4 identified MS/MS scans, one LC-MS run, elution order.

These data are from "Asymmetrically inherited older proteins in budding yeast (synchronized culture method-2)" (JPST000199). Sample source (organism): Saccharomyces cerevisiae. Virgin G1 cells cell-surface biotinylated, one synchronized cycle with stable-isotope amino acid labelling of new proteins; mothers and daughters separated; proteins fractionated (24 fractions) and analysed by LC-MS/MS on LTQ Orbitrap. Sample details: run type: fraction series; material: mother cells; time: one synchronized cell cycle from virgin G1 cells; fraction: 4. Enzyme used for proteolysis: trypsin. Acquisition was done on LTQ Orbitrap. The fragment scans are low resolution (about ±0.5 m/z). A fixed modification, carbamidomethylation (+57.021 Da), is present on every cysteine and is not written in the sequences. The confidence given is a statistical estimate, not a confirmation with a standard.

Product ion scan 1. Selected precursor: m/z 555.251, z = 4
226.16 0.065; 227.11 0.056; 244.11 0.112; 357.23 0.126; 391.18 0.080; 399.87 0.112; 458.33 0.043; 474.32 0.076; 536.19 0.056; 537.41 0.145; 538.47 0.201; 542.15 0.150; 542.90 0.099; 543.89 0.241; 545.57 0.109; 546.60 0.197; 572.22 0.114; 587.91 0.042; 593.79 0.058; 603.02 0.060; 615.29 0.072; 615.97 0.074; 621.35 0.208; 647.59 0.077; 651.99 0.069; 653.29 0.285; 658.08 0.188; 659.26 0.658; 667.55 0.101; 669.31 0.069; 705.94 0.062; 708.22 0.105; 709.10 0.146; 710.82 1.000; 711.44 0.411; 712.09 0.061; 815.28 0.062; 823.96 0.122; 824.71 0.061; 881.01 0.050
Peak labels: {"538.47": "y8++", "603.02": "y9++ +E", "667.55": "y10++ +E", "710.82": "y11++ +S", "823.96": "y13++ +PE", "881.01": "y14++ +N", "659.26": "y16+++ +IT", "244.11": "b2 +NE", "357.23": "b3 +I", "458.33": "b4 +T", "669.31": "b6 +NP", "399.87": "b7++ +E", "593.79": "y9-H2O++", "226.16": "b2-H2O", "572.22": "b5 or b10++"}
Match: NEITNPESEEPCHLHYDK[+6.0201]
P(correct): 0.99
Mods: a heavy SILAC label on K18; Elemental formula: C87[13C]6H138N26O35S; Protein's organism: Saccharomyces cerevisiae

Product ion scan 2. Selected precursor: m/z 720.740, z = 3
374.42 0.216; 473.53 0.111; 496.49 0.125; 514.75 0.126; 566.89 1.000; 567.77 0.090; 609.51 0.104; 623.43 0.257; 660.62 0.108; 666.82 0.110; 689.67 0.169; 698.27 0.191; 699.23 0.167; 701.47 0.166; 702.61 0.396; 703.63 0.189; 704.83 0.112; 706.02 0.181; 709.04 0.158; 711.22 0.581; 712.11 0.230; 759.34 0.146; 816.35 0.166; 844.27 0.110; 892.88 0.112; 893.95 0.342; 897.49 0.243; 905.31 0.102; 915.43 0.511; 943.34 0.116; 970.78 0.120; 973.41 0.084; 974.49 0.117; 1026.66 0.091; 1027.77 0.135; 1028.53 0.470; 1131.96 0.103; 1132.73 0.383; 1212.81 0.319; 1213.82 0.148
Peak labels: {"1132.73": "y10", "566.89": "y10++", "623.43": "y11++ +I", "701.47": "y13++ +GV", "974.49": "y18++", "759.34": "b7", "816.35": "b8 +G", "915.43": "b9 +V", "1028.53": "b10 +I", "514.75": "b10++", "897.49": "b9-H2O"}
Match: VICASEVGVIPIENSLVVQK[+6.0201]
P(correct): 0.90
Mods: a heavy SILAC label on K20; Elemental formula: C89[13C]6H164N24O30S; Protein's organism: Saccharomyces cerevisiae

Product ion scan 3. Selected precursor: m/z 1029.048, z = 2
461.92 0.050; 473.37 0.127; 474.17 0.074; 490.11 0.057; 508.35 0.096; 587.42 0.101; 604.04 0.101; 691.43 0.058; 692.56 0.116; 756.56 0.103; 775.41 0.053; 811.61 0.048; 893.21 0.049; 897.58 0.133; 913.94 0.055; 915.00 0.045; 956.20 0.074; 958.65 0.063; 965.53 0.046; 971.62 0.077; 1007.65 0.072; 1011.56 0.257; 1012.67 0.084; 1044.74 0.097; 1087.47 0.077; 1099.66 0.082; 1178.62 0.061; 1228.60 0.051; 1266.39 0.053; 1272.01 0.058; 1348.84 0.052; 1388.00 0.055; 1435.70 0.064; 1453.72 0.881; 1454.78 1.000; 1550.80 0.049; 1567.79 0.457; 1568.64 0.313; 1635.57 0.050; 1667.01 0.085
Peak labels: {"508.35": "y4", "756.56": "y6 +TF", "1099.66": "y9 +ETI", "1228.60": "y10 +E", "1453.72": "y12 +PQ", "1567.79": "y13 +N", "1667.01": "y14 +V", "604.04": "b5", "958.65": "b8 +PQE", "1087.47": "b9 +E", "1435.70": "y12-H2O", "1550.80": "y13-NH3", "473.37": "b4-NH3", "587.42": "b5-NH3", "811.61": "b7-H2O", "1454.78": "y12 13C", "1568.64": "y13 13C"}
Match: YINVNPQEETITFLIEK[+6.0201]
P(correct): 0.99
Mods: a heavy SILAC label on K17; Elemental formula: C88[13C]6H147N21O30; Protein's organism: Saccharomyces cerevisiae

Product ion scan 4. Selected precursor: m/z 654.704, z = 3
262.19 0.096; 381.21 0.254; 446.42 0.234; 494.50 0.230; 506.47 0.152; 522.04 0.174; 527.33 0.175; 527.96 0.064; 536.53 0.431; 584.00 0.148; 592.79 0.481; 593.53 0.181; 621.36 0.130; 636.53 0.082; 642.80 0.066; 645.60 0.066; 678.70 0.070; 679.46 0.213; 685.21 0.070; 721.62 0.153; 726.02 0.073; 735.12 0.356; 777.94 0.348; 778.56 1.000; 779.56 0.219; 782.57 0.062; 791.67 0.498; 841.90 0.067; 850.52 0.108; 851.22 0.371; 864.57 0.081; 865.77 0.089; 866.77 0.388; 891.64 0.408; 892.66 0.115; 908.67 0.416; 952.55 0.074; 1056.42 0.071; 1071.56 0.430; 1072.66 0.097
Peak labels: {"381.21": "y3 +LDK[+6.0201]", "494.50": "y4 +I", "593.53": "y5 +V", "721.62": "y6 +Q", "778.56": "y7 +G", "891.64": "y8 +I", "446.42": "y8++", "866.77": "y15++", "1071.56": "b9", "536.53": "b9++", "592.79": "b10++ +I", "735.12": "b13++ +GQV", "791.67": "b14++ +I", "527.33": "b9-H2O++", "584.00": "b10-H2O++", "782.57": "b14-H2O++", "621.36": "b11++ or y16+++", "779.56": "y7 13C", "892.66": "y8 13C", "1072.66": "b9 13C"}
Match: TEFK[+6.0201]PFDSLIGQVILDK[+6.0201]
P(correct): 0.99
Mods: a heavy SILAC label on K4 and a heavy SILAC label on K17; Elemental formula: C79[13C]12H144N20O27; Protein's organism: Saccharomyces cerevisiae